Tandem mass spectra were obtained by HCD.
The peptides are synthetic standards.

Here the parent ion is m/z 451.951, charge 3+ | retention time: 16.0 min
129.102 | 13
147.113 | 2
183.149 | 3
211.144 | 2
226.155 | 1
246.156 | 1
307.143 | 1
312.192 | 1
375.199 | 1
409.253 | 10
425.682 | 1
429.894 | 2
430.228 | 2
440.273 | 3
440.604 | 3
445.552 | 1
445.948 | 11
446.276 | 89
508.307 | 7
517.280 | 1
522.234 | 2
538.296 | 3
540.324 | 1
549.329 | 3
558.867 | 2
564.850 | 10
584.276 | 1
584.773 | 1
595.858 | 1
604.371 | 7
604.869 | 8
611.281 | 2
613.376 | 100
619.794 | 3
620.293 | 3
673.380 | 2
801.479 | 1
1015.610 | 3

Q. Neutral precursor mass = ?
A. Result 1352.831 Da; calc: (m/z − 1.00728) × 3.

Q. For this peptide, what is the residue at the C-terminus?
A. K (lysine).

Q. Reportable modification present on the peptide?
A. Yes, specifically carbamidomethylation on C10.

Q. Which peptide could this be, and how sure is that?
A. {"KPITLKRPIC[+57.0215]K": "99%"}

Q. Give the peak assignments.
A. y1-H2O+ = 129.102; y1+ = 147.113; int. PI-CO = 183.149; int. PI = 211.144; b2+ = 226.155; y2+ = 307.143; int. PIT = 312.192; y10+++ = 409.253; precursor-H2O+++ = 445.948; precursor-NH3+++ = 446.276; y8++ = 508.307; y4+ = 517.280; y9++ = 564.850; b10-NH3++ = 595.858; b10++ = 604.371; b10++ iso1 = 604.869; y10++ = 613.376; y5+ = 673.380; y6+ = 801.479; y8+ = 1015.610